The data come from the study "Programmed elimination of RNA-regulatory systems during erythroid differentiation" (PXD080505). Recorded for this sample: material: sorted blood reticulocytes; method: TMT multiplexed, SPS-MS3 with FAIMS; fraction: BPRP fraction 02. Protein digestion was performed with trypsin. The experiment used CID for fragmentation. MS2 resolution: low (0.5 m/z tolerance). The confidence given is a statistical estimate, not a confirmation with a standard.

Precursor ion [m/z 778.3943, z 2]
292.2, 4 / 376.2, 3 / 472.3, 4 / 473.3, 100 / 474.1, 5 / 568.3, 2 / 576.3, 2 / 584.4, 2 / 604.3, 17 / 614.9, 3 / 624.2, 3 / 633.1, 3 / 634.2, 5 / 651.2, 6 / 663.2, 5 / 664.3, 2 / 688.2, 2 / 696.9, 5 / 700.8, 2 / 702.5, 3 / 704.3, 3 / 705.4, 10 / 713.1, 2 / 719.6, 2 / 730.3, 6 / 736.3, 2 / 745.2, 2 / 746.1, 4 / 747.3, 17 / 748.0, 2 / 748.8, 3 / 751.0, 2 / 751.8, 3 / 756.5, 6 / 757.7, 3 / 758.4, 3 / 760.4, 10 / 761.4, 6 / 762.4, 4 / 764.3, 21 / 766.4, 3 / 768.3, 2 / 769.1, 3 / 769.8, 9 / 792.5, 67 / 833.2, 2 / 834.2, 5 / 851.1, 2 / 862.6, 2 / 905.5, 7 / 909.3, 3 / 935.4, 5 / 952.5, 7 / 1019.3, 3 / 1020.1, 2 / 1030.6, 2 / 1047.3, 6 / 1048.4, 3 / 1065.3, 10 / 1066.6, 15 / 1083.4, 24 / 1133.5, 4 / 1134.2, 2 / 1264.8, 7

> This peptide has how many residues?
11 amino acid residues.

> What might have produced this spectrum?
YQMNNISTMPK(+229.16) 99%

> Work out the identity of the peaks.
292.2 = b2+, 376.2 = y1+, 473.3 = y2+, 604.3 = y3+, 634.2 = b5-NH3+, 651.2 = b5+, 696.9 = y10++, 705.4 = y4+, 747.3 = b6-NH3+, 764.3 = b6+, 792.5 = y5+, 834.2 = b7-NH3+, 905.5 = y6+, 935.4 = b8-NH3+, 952.5 = b8+, 1065.3 = b9-H2O+, 1083.4 = b9+, 1133.5 = y8+, 1264.8 = y9+